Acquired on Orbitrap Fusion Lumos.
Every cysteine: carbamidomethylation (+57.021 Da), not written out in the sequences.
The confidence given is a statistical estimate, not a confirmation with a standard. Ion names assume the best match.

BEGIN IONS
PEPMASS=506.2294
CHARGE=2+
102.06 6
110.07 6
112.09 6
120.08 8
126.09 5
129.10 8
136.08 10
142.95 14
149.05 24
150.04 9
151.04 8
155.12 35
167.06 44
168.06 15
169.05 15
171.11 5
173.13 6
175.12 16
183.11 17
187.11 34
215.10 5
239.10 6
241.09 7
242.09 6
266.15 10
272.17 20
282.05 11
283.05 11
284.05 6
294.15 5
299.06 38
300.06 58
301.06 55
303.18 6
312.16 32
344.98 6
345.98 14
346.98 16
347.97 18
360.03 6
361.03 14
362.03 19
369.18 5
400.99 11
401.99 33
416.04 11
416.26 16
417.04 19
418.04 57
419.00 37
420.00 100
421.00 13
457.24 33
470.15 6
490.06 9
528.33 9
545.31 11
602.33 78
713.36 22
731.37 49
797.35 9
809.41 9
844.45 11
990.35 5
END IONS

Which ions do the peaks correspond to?
ion	m/z
y1 +R	175.12
y2 +Q	303.18
y3 +L	416.26
y4 +E	545.31
y5 +G	602.33
y6 +E	731.37
y7 +L	844.45
y6-H2O	713.36
b2-H3PO4	183.11
b3-H3PO4	312.16
b4-H3PO4	369.18
parent-H3PO4^2	457.24
imm. E	102.06
imm. R-NH3	112.09

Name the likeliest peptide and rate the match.
  S[Phospho]LEGELQR (prob. 99%)

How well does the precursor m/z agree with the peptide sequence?
Since the calculated m/z is 506.2290, the error works out to +0.8 ppm.

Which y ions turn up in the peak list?
y1, y2, y3, y4, y5, y6 and y7.

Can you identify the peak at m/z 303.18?
At m/z 303.18 the ion is y2, which denotes the last 2 residues (QR), charge 1+.